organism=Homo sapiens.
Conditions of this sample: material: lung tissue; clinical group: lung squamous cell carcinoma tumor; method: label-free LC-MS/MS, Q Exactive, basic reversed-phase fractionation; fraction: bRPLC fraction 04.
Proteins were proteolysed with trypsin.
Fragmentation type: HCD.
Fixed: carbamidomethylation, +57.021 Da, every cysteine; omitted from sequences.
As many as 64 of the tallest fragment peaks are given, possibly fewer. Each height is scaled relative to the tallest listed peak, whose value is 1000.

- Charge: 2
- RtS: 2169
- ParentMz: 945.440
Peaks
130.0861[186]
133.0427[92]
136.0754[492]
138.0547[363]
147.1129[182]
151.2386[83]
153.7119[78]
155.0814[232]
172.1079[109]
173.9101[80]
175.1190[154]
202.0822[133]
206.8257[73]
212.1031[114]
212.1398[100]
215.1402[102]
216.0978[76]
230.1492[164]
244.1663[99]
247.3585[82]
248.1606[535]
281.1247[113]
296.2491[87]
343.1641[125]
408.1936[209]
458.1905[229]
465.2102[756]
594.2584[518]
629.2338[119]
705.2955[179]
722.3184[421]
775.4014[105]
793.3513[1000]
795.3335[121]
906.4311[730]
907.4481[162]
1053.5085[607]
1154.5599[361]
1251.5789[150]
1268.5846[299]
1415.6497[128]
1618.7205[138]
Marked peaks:
147.1129 → y1+
248.1606 → y2+
408.1936 → y3+
465.2102 → y4+
594.2584 → y5+
722.3184 → y6+
793.3513 → y7+
906.4311 → y8+
1053.5085 → y9+
1154.5599 → y10+
1268.5846 → y11+
1415.6497 → y12+
172.1079 → b1+
130.0861 → y1-NH3+
230.1492 → y2-H2O+
705.2955 → y6-NH3+
1251.5789 → y11-NH3+
343.1641 → b3-NH3+
458.1905 → b4-NH3+
216.0978 → int(NT)
133.0427 → immonium C(cam)
Possible identities: {"(+43.01)-KTSDFNTFLAQEGCTK": "very high, 99%"}
Elemental formula: C80H124N22O29S
Theoretical neutral mass: 1888.8625 Da
Intensity explained: 70%
Cleavages seen: 13 of 15
Source protein: Cysteine and histidine-rich domain-containing protein 1 (CHORDC1, Q9UHD1)
Location: 198-213
Neutral mass: 1888.865 Da